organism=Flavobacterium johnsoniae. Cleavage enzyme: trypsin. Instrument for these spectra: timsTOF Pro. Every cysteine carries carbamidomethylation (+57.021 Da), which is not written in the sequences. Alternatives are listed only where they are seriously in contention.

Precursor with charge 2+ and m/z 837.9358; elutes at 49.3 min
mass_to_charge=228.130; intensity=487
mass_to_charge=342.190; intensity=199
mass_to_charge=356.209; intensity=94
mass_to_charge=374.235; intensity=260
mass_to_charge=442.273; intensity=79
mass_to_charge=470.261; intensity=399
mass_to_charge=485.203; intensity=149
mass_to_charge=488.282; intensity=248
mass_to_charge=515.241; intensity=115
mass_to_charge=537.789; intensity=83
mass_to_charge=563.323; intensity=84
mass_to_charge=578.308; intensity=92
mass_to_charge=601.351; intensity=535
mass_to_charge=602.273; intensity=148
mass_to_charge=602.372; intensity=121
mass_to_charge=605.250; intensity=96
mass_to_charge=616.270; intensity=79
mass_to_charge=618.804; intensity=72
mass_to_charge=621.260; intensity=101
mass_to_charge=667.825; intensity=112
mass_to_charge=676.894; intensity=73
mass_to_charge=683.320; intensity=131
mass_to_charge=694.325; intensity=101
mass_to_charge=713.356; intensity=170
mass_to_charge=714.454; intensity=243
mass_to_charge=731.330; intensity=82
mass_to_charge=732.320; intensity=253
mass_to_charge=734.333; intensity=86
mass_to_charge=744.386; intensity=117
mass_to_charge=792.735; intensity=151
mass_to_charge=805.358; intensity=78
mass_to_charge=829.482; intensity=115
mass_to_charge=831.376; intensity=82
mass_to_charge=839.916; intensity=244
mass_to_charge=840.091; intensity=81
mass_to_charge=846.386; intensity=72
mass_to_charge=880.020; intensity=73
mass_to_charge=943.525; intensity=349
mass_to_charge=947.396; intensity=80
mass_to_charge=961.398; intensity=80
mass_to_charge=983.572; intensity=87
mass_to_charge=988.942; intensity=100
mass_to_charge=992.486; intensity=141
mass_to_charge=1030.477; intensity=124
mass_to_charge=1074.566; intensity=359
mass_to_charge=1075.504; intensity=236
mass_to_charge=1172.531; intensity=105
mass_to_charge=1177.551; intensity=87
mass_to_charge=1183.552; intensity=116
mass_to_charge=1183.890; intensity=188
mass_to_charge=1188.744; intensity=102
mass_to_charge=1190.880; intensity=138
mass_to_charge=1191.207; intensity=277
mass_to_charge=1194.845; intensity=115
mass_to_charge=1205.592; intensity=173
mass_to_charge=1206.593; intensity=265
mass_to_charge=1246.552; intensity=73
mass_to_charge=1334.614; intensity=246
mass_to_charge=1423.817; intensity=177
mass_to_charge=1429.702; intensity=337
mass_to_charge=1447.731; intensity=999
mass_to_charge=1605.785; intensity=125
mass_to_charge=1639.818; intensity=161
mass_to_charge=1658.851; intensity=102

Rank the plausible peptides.
VQIEMMNDILNQVK
Posterior probability: 99%

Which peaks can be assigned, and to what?
374.235 -> y3, 488.282 -> y4, 714.454 -> y6, 829.482 -> y7, 943.525 -> y8, 1074.566 -> y9, 537.789 -> y9++, 1205.592 -> y10, 667.825 -> y11++, 1447.731 -> y12, 228.130 -> b2, 470.261 -> b4, 846.386 -> b7, 961.398 -> b8, 1429.702 -> b12